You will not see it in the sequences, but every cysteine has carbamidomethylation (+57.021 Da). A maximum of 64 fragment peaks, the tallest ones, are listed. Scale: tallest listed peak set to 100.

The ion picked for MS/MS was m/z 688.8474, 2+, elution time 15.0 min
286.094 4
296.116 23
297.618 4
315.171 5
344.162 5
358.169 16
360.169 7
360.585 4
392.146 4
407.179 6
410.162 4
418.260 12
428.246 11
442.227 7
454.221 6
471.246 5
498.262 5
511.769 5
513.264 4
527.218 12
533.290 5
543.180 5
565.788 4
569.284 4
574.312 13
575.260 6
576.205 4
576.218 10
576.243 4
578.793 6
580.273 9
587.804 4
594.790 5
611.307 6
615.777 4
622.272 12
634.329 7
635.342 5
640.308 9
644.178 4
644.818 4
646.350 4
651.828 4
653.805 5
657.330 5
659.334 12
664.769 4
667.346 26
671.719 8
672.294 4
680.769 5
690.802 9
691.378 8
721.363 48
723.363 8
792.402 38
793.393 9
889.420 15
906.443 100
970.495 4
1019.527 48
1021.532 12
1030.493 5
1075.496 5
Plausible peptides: {"GEK[Carbamyl]INASTDSLAK": "70%", "[Carbamyl]-GEKINASTDSLAK": "20%"}
Fragment matches, assuming the first: 358.169 b3, 418.260 y4, 454.221 b4-NH3, 471.246 b4, 533.290 y5, 580.273 b11++, 634.329 y6, 651.828 y12-NH3++, 721.363 y7, 792.402 y8, 889.420 y9-NH3, 906.443 y9, 1019.527 y10

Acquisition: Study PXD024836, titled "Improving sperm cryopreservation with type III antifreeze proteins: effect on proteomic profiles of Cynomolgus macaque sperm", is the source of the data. Washed sperm were sonicated in lysis buffer, and protein was quantified by BCA and digested with trypsin. Peptides were separated on a 25 cm C18 column with a nanoElute UHPLC and analysed label-free on a timsTOF Pro in PASEF mode. The protease used was trypsin. Instrument of acquisition: timsTOF Pro.